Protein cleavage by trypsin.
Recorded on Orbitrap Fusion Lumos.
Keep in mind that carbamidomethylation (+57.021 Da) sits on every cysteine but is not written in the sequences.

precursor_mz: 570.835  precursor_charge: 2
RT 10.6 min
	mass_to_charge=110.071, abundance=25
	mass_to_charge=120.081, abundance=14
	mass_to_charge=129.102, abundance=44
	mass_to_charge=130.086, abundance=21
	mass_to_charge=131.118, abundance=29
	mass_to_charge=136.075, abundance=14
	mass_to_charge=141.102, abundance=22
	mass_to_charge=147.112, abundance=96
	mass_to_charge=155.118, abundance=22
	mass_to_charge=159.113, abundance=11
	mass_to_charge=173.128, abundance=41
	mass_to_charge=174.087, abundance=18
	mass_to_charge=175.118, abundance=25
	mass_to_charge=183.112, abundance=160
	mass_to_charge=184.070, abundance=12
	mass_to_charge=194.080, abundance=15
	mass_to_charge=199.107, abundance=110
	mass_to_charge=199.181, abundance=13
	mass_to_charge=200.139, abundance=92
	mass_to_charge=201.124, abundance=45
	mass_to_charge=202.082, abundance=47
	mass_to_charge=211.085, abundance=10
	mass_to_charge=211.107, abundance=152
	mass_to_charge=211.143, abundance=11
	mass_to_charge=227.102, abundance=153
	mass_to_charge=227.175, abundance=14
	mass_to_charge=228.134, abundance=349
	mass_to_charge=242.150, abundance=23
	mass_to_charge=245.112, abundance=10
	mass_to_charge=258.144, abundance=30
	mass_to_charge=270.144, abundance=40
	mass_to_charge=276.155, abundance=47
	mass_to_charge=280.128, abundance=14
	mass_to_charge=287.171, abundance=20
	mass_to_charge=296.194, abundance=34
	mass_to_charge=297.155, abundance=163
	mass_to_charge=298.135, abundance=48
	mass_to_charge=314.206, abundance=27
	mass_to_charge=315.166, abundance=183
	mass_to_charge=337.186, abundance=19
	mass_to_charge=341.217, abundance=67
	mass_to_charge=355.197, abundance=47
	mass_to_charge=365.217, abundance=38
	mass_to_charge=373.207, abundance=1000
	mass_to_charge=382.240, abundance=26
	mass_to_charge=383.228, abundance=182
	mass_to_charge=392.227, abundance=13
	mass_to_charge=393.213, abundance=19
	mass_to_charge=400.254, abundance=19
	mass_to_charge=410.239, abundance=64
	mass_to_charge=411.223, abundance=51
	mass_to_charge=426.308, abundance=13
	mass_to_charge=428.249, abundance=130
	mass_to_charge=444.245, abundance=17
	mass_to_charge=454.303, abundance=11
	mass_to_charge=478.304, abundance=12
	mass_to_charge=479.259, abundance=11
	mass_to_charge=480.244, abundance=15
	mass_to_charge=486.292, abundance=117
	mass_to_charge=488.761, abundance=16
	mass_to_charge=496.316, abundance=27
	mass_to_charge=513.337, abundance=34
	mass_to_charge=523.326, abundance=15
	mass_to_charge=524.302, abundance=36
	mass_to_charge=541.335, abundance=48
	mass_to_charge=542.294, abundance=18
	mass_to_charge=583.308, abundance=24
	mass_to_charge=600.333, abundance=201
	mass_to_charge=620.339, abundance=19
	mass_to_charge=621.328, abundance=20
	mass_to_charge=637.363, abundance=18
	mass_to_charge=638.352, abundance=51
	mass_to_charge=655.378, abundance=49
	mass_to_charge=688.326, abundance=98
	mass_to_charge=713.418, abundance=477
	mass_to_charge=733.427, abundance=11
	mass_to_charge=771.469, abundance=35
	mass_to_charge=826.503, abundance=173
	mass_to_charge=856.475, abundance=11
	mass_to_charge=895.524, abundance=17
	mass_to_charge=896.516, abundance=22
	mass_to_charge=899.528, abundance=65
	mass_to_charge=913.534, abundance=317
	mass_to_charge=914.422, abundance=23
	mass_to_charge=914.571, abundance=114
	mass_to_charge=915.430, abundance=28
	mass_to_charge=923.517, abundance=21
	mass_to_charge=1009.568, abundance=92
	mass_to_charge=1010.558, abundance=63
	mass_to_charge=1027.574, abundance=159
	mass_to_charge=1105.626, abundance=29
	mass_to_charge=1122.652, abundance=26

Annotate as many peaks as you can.
y1-H2O (129.102), y1-NH3 (130.086), y1 (147.112), SL-CO internal (173.128), NS-CO internal (174.087), SL-H2O internal (183.112), NS-H2O internal (184.070), PE-CO internal (199.107), LL-CO internal (199.181), a2 (200.139), SL internal (201.124), NS internal (202.082), b2-NH3 (211.107), IP internal (211.143), PE internal (227.102), LL internal (227.175), b2 (228.134), y2-H2O (258.144), y2 (276.155), a3 (287.171), SLL-H2O internal (296.194), b3-H2O (297.155), SLL internal (314.206), b3 (315.166), LLN internal (341.217), y3-H2O (355.197), y3 (373.207), a4 (400.254), b4-H2O (410.239), b4-NH3 (411.223), b4 (428.249), LLNI internal (454.303), y4 (486.292), a5 (513.337), b5-H2O (523.326), b5-NH3 (524.302), b5 (541.335), y5-NH3 (583.308), y5 (600.333), b6-H2O (637.363), b6-NH3 (638.352), b6 (655.378), y6 (713.418), y7 (826.503), y8-H2O (895.524), y8-NH3 (896.516), y8 (913.534), y9-H2O (1009.568), y9-NH3 (1010.558), y9 (1027.574)

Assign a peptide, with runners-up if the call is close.
LNSLLNIPEK [0.99]

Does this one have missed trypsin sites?
Missed sites: 0.

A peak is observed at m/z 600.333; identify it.
The peak at m/z 600.333 comes from y5, that is, the last 5 residues (NIPEK), charge 1+.

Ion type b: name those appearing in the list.
b2, b3, b4, b5 and b6.

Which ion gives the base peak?
m/z 373.207 corresponds to y3, i.e. the last 3 residues (PEK), charge 1+.